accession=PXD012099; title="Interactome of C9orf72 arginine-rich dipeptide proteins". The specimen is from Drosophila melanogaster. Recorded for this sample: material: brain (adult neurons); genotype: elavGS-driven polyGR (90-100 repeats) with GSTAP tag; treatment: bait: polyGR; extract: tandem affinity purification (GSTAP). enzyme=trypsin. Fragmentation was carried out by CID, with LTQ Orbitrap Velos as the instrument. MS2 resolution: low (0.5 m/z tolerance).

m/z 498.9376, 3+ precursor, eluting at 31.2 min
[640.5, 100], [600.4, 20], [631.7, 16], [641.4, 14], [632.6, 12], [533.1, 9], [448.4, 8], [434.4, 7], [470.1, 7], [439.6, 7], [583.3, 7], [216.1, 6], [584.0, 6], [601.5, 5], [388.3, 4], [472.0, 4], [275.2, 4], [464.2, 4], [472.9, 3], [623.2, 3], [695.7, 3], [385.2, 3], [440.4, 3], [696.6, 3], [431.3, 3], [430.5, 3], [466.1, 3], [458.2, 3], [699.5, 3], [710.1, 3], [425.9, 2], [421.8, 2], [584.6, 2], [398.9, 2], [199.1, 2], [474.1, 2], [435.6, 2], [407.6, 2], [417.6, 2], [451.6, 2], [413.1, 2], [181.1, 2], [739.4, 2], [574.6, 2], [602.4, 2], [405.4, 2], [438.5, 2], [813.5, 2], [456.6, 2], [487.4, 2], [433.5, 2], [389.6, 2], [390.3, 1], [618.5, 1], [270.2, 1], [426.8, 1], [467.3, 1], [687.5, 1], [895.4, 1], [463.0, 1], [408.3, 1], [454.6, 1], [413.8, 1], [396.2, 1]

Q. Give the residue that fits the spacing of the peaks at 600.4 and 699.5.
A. Between the peaks lies a gap of 99.1, matching valine (V), for which the residue mass is 99.1.

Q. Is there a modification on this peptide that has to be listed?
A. No modifications to list.

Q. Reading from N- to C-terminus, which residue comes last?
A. K, lysine.

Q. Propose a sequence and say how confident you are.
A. SQNTNHNVIVIGAK, 0.99

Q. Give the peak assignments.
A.
  199.1 b2-NH3+
  216.1 b2+
  275.2 y3+
  388.3 y4+
  431.3 b4+
  448.4 b8++
  533.1 y10++
  600.4 y6+
  601.5 y6+ isotope
  631.7 y12-H2O++
  640.5 y12++
  699.5 y7+